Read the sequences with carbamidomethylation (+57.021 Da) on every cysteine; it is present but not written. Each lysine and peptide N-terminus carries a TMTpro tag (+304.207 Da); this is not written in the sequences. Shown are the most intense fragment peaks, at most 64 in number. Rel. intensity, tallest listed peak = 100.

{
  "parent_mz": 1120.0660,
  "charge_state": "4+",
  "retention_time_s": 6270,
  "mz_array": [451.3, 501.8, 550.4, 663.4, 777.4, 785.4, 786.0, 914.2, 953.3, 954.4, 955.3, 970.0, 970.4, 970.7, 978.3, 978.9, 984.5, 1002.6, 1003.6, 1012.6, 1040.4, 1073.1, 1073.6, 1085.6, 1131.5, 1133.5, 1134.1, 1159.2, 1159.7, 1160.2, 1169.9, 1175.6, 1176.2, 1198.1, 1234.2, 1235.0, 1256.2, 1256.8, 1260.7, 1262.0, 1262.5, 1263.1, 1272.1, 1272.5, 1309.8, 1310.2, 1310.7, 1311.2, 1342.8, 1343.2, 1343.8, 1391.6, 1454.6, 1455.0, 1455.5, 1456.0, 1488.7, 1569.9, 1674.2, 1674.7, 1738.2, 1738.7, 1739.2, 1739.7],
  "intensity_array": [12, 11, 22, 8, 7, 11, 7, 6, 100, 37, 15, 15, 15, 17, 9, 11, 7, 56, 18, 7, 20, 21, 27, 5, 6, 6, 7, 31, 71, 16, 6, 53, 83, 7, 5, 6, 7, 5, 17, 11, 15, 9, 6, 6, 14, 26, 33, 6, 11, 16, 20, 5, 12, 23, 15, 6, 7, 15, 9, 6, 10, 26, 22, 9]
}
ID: CCAAADPHECYAKVFDEFQPLVEEPQNLVK (probable, 90%)
PTMs: only the fixed ones; Molecular formula: C180[13C]21H309N43[15N]6O59S3; Monoisotopic mass: 4476.2374 Da; Precursor error: -0.6 ppm; Measured neutral mass: 4476.235 Da
Assignments: 451.3 -> y_1; 501.8 -> y_6^2+; 550.4 -> y_2; 663.4 -> y_3; 777.4 -> y_4; 785.4 -> y_11^2+; 953.3 -> b_6; 954.4 -> b_6 iso1; 970.4 -> b_19^3+; 984.5 -> y_6-H2O; 1002.6 -> y_6; 1003.6 -> y_6 iso1; 1040.4 -> b_21^3+; 1131.5 -> y_7; 1159.2 -> b_24^3+ or y_17-H2O^2+; 1175.6 -> y_24^3+; 1260.7 -> y_8; 1272.5 -> b_27^3+; 1310.2 -> b_28^3+; 1343.2 -> b_29^3+; 1454.6 -> b_19^2+; 1569.9 -> y_11; 1674.2 -> b_23^2+; 1738.7 -> b_24^2+

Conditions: Sample: Macaca mulatta. Sample conditions: run type: fraction series; material: seminal fluid; mixed conditions: pre-THC, moderate THC, heavy THC and post-discontinuation samples plus pooled reference. Digestion: trypsin. The experiment used Orbitrap Fusion as its mass spectrometer. Expect fragment mass errors of up to 0.5 m/z.